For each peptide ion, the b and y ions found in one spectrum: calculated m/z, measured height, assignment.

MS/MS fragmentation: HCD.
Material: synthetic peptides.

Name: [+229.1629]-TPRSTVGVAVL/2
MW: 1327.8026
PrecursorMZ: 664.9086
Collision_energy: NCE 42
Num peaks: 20
132.1019 13 y1
231.1703 23 y2
331.2179 28 b1
386.7294 8 b5++
436.2636 5 b6++
451.2769 4 y9++
464.7743 71 b7++
499.8033 4 y10++
514.3085 100 b8++
549.8271 92 b9++
584.3718 4 b3
599.3613 12 b10++
671.4038 1 b4
772.4515 3 b5
871.5199 3 b6
901.5466 2 y9
928.5413 22 b7
998.5993 13 y10
1027.6097 18 b8
1098.6469 21 b9

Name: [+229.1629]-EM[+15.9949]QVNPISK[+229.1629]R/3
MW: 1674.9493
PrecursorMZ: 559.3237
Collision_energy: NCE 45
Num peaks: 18
175.1190 100 y1
266.6920 7 y2++
310.2081 7 y3++
359.2128 69 b1
415.2765 49 y5++
472.2979 11 y6++
506.2482 16 b2
521.8322 15 y7++
585.8615 15 y8++
619.4089 24 y3
634.3068 22 b3
732.4929 10 y4
733.3752 6 b4
829.5457 67 y5
847.4181 10 b5
943.5886 36 y6
1042.6571 15 y7
1170.7156 4 y8

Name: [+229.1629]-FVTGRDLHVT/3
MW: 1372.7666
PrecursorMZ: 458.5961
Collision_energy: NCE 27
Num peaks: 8
110.0706 5 H immonium
120.0655 2 y1
219.1339 4 y2
377.2386 1 b1
453.2558 11 b6++
509.7978 19 b7++
578.3273 100 b8++
627.8615 3 b9++

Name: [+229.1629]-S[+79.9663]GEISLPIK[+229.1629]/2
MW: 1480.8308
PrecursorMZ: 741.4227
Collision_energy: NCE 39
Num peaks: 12
376.2757 63 y1
397.1686 10 b1
454.1900 1 b2
489.3598 7 y2
583.2326 10 b3
586.4125 100 y3
696.3167 5 b4
699.4966 12 y4
783.3487 1 b5
786.5287 11 y5
899.6127 4 y6
1085.6768 2 y8

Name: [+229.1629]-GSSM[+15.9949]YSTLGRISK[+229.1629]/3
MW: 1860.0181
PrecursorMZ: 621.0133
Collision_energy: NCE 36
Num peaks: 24
287.1917 16 b1
366.7501 5 y4++
374.2237 14 b2
376.2757 59 y1
395.2608 9 y5++
451.8029 41 y6++
461.2557 16 b3
463.3078 100 y2
502.3267 20 y7++
545.8427 14 y8++
576.3918 80 y3
608.2911 27 b4
627.3744 32 y9++
643.3240 14 b10++
743.3821 7 b12++
771.3544 11 b5
787.9241 9 y12++
789.5144 7 y5
858.3865 9 b6
902.5984 5 y6
959.4341 20 b7
1090.6782 5 y8
1485.7568 9 b12
1487.8090 9 y11

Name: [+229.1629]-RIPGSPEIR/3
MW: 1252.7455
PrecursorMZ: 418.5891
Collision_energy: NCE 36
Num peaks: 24
175.1190 79 y1
193.6393 50 b1++
250.1813 4 b2++
257.6528 41 y4++
288.2030 64 y2
298.7077 3 b3++
301.1689 2 y5++
327.2184 9 b4++
370.7345 50 b5++
378.2060 8 y7++
386.2713 15 b1
417.2456 30 y3
419.2608 38 b6++
483.7821 100 b7++
499.3554 3 b2
514.2984 78 y4
540.3242 9 b8++
601.3304 20 y5
653.4296 3 b4
658.3519 37 y6
740.4617 5 b5
755.4046 41 y7
868.4887 7 y8
966.5570 9 b7